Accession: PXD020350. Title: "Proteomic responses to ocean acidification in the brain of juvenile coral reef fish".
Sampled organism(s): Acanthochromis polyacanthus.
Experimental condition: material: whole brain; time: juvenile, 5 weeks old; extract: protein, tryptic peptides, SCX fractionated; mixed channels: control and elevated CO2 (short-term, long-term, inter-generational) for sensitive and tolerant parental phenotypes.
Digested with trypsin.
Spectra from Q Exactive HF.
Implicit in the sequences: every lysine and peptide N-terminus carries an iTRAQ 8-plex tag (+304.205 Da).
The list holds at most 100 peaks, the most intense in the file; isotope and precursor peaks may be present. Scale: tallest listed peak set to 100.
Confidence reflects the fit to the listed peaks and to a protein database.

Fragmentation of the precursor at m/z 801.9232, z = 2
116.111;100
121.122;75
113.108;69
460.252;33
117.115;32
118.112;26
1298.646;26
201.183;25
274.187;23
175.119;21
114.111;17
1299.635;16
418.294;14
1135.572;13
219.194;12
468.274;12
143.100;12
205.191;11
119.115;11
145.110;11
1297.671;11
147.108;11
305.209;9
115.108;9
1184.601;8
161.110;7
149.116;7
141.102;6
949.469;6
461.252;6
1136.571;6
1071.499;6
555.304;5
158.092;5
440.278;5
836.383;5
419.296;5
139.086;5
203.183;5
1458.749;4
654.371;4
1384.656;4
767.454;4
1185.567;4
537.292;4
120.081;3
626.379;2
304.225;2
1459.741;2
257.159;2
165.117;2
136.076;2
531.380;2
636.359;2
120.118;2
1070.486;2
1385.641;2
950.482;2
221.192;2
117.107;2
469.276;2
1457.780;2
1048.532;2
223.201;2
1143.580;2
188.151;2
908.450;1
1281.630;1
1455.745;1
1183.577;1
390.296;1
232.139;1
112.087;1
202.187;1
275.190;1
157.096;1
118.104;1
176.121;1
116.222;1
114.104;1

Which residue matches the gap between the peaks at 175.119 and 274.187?
Gap: 99.068 | Match: valine (V) | Residue mass: 99.068

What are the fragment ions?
[(175.119, "y1 +R"), (274.187, "y2 +V"), (460.252, "y4 +GE"), (836.383, "y7 +NFD"), (949.469, "y8 +I"), (1048.532, "y9 +V"), (1135.572, "y10 +S"), (468.274, "b1 +Y"), (555.304, "b2 +S"), (654.371, "b3 +V"), (767.454, "b4 +I"), (1143.580, "b7 +NFD"), (158.092, "y1-NH3"), (257.159, "y2-NH3"), (537.292, "b2-H2O"), (636.359, "b3-H2O"), (1183.577, "b8-NH3"), (440.278, "a1"), (626.379, "a3"), (112.087, "immonium R-NH3"), (136.076, "immonium Y"), (305.209, "intact tag"), (113.108, "reporter ion"), (114.104, "reporter ion"), (114.111, "reporter ion"), (115.108, "reporter ion"), (116.111, "reporter ion"), (117.107, "reporter ion"), (117.115, "reporter ion"), (118.104, "reporter ion"), (118.112, "reporter ion"), (119.115, "reporter ion"), (120.118, "reporter ion"), (121.122, "reporter ion"), (176.121, "y1 isotope"), (275.190, "y2 isotope"), (461.252, "y4 isotope"), (469.276, "b1 isotope"), (1136.571, "y10 isotope")]

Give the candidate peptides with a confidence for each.
#1 YSVINFDGEVR (99%)